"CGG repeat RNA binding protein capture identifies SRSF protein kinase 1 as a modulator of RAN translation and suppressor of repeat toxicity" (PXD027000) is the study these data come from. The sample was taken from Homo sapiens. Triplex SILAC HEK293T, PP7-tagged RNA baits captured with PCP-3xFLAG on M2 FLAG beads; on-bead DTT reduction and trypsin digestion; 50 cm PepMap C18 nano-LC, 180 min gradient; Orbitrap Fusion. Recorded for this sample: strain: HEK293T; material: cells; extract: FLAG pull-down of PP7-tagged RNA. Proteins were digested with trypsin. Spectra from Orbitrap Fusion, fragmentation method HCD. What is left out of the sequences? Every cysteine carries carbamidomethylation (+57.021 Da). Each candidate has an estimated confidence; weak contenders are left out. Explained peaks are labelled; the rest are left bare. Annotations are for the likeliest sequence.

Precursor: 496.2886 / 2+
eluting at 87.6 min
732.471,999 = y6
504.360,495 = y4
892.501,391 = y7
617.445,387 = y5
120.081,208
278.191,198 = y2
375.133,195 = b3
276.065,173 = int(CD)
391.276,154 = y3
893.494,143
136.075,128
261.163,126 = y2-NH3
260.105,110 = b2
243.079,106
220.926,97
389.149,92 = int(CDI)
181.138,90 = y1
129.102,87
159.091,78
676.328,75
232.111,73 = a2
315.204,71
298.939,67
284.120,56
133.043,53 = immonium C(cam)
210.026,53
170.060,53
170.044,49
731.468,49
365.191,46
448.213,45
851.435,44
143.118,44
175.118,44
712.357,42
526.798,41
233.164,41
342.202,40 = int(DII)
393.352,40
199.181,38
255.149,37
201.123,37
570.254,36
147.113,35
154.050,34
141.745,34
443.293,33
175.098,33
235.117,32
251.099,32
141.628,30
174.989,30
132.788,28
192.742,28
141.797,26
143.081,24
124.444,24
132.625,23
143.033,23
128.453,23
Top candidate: VCDIILPR(+6)
Estimated confidence: 99%
Lower-ranked matches: none in contention
Molecular formula: C37[13C]6H76N12O12S; Calculated mass: 990.5628 Da; Mass error: -0.1 ppm; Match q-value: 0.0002; Protein: Pre-mRNA-splicing factor 38A (PRPF38A, Q8NAV1); Location: 157-164; Order not fixed by the main ion series: none